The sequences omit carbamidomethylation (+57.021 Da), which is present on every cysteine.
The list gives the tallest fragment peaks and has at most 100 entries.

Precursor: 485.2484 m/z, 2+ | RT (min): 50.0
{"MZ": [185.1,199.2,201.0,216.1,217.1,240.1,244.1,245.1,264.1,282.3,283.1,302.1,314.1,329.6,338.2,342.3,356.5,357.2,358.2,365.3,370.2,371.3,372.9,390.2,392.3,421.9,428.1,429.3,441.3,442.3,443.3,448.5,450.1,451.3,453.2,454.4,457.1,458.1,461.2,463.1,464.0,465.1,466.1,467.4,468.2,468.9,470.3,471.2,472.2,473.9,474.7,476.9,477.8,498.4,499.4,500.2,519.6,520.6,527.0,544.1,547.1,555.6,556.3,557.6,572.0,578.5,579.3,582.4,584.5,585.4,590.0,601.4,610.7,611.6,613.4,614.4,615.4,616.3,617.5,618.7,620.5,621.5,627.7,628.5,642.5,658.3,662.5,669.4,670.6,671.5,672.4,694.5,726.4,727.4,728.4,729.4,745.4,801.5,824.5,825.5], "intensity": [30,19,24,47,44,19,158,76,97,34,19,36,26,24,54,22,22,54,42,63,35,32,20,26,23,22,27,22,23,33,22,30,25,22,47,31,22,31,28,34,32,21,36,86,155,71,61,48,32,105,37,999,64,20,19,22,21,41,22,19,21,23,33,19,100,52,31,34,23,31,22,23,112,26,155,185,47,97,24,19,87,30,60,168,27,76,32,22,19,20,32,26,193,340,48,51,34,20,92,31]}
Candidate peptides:
* GWLNESGAK[+8.0142], very high
Calculated mass: 968.4807 Da
Error: +1.6 ppm
Intensity explained: 18%
Observed mass: 968.482 Da
Assigned peaks:
- 370.2: y_4+
- 613.4: y_6+
- 726.4: y_7+
- 244.1: b_2+
- 357.2: b_3+
- 453.2: b_4-H2O+
- 727.4: b_7-NH3+
- 728.4: b_7-NH3+ iso1

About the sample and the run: The biological source of the sample is Staphylococcus aureus subsp. aureus str. Newman. Protease: trypsin. The fragments were produced by CID. Low-resolution MS/MS; allow 0.5 m/z on fragment masses.